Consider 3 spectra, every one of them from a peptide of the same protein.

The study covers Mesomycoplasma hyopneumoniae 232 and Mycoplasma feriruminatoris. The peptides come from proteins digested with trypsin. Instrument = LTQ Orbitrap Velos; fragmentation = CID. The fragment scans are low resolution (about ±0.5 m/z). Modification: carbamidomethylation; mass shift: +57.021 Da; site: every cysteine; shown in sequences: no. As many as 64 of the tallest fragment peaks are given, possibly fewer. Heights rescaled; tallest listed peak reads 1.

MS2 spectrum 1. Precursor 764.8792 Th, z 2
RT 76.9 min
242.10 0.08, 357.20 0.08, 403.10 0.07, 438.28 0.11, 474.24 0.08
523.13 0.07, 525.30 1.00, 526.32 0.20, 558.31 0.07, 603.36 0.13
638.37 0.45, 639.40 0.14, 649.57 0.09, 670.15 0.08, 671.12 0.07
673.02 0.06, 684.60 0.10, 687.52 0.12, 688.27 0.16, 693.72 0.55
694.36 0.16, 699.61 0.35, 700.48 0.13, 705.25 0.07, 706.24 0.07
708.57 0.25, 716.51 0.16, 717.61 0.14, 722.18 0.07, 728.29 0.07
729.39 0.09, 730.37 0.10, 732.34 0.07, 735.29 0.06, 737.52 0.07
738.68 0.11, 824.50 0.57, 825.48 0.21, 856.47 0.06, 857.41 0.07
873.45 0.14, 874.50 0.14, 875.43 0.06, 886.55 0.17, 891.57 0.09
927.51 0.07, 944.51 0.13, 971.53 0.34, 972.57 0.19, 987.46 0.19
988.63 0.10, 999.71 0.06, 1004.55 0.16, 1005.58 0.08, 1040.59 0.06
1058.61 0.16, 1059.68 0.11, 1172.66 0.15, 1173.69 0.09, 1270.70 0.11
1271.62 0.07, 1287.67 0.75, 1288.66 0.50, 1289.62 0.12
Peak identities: 438.28 (y3 +YQK); 525.30 (y4 +S); 638.37 (y5 +I); 824.50 (y6 +W); 971.53 (y7 +F); 1058.61 (y8 +S); 1172.66 (y9 +N); 1287.67 (y10 +D); 708.57 (y11(2+) +Q); 242.10 (b2 +IQ); 357.20 (b3 +D); 558.31 (b5 +NS); 705.25 (b6 +F); 891.57 (b7 +W); 1004.55 (b8 +I); 1040.59 (y8-H2O); 1270.70 (y10-NH3); 699.61 (y11-H2O(2+)); 688.27 (b6-NH3); 873.45 (b7-H2O); 987.46 (b8-NH3); 526.32 (y4 isotope); 639.40 (y5 isotope); 825.48 (y6 isotope); 972.57 (y7 isotope); 988.63 (b8-NH3 isotope); 1005.58 (b8 isotope); 1059.68 (y8 isotope); 1173.69 (y9 isotope); 1271.62 (y10-NH3 isotope); 1288.66 (y10 isotope)
Peptide matches:
#1 IQDNSFWISYQK [almost certain, 99%]

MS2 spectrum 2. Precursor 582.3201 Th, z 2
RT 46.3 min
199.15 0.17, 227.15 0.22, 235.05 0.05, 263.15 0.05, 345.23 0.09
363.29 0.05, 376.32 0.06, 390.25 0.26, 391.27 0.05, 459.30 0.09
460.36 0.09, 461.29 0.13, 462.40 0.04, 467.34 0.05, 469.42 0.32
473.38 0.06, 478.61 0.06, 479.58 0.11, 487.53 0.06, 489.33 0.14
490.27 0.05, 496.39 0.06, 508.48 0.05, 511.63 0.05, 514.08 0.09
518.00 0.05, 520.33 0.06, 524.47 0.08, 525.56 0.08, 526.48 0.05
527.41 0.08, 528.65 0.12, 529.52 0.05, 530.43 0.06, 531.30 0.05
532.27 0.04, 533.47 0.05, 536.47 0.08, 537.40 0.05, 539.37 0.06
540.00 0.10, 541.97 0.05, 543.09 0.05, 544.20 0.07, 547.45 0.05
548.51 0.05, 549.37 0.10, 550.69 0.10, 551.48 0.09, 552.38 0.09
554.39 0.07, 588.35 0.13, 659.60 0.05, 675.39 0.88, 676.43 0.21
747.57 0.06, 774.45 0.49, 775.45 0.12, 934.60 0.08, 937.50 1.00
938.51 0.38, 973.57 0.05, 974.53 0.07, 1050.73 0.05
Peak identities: 363.29 (y3 +SEK); 588.35 (y5 +PQ); 675.39 (y6 +S); 774.45 (y7 +V); 937.50 (y8 +Y); 469.42 (y8(2+)); 227.15 (b2 +IL); 390.25 (b3 +Y); 489.33 (b4 +V); 345.23 (y3-H2O); 199.15 (a2); 461.29 (a4); 391.27 (b3 isotope); 490.27 (b4 isotope); 676.43 (y6 isotope); 775.45 (y7 isotope); 938.51 (y8 isotope)
Peptide matches:
#1 ILYVSPQSEK [almost certain, 99%]

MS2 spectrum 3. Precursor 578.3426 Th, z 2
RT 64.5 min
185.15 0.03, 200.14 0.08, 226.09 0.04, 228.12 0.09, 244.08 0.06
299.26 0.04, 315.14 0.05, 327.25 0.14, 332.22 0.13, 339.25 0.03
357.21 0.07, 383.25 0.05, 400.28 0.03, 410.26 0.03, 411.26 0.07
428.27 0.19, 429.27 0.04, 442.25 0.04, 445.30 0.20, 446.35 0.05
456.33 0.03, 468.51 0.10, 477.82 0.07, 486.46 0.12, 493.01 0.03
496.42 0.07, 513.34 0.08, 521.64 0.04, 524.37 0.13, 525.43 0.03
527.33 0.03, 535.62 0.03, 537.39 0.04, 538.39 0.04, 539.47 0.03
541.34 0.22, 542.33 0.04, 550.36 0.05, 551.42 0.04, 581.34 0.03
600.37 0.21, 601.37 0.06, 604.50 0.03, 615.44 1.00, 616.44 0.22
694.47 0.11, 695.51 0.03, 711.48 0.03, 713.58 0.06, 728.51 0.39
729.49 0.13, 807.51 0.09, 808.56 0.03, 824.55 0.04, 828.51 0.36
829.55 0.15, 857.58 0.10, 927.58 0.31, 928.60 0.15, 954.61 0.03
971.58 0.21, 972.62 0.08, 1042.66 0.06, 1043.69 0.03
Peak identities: 332.22 (y3 +NAK); 445.30 (y4 +I); 615.44 (y6 +GL); 728.51 (y7 +L); 857.58 (y8 +E); 971.58 (y9 +N); 486.46 (y9(2+)); 1042.66 (y10 +A); 185.15 (b2 +IA); 299.26 (b3 +N); 428.27 (b4 +E); 541.34 (b5 +L); 824.55 (b8 +GLI); 200.14 (y2-H2O); 315.14 (y3-NH3); 954.61 (y9-NH3); 410.26 (b4-H2O); 411.26 (b4-NH3); 524.37 (b5-NH3); 581.34 (b6-NH3); 694.47 (b7-NH3); 807.51 (b8-NH3); 400.28 (a4); 446.35 (y4 isotope); 525.43 (b5-NH3 isotope); 542.33 (b5 isotope); 616.44 (y6 isotope); 695.51 (b7-NH3 isotope); 729.49 (y7 isotope); 808.56 (b8-NH3 isotope); 972.62 (y9 isotope); 1043.69 (y10 isotope)
Peptide matches:
#1 IANELGLINAK [almost certain, 99%]

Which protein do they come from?
tRNA-specific 2-thiouridylase MnmA (mnmA, Q600M2, Mesomycoplasma hyopneumoniae).

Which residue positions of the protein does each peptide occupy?
IANELGLINAK (184-194), ILYVSPQSEK (270-279), IQDNSFWISYQK (323-334).

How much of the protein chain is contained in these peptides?
The protein has 372 residues and they cover 33 of them (9%).